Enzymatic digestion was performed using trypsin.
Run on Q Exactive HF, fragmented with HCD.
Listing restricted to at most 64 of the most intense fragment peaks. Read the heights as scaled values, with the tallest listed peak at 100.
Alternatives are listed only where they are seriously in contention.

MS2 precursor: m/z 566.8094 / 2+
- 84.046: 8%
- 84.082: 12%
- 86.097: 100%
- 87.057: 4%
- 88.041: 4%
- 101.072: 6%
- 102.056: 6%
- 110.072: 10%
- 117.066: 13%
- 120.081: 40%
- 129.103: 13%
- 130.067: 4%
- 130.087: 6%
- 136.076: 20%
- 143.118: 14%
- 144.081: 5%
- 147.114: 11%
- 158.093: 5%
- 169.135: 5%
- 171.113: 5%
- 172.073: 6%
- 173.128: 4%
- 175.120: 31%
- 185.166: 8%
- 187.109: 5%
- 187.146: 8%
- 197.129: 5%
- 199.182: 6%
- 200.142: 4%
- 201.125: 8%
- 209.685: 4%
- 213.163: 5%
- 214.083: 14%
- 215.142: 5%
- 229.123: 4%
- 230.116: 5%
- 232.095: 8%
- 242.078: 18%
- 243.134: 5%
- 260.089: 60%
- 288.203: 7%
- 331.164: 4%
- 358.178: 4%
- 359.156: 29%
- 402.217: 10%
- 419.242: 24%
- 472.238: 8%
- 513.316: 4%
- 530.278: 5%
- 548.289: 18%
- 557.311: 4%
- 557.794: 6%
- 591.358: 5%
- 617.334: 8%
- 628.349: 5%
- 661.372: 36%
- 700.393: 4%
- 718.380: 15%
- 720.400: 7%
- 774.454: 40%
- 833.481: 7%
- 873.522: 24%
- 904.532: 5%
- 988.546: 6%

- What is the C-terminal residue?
  Arginine, i.e. R.

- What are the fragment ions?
  y1 at 175.120 | y3 at 419.242 | y4 at 548.289 | y5 at 661.372 | y6 at 774.454 | y7 at 873.522 | y8 at 988.546 | b2 at 260.089 | b3 at 359.156 | b4 at 472.238 | y1-NH3 at 158.093 | y3-NH3 at 402.217 | y4-H2O at 530.278 | b2-H2O at 242.078 | a1 at 117.066 | a2 at 232.095 | a3 at 331.164 | precursor-H2O++ at 557.794 | int VL-CO at 185.166 | int VL at 213.163 | int LE-CO at 215.142 | int LE at 243.134 | imm. E-H2O at 84.046 | imm. L/I at 86.097 | imm. D at 88.041 | imm. E at 102.056 | imm. F at 120.081

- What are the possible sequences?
  1. (+57.02)-SDVLLEPFR (prob. 0.85)

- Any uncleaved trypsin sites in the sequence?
  No missed sites.

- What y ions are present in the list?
  y1, y3, y4, y5, y6, y7 and y8.

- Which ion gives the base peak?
  m/z: 86.097 | Ion: imm. L/I | Description: the immonium ion of leucine or isoleucine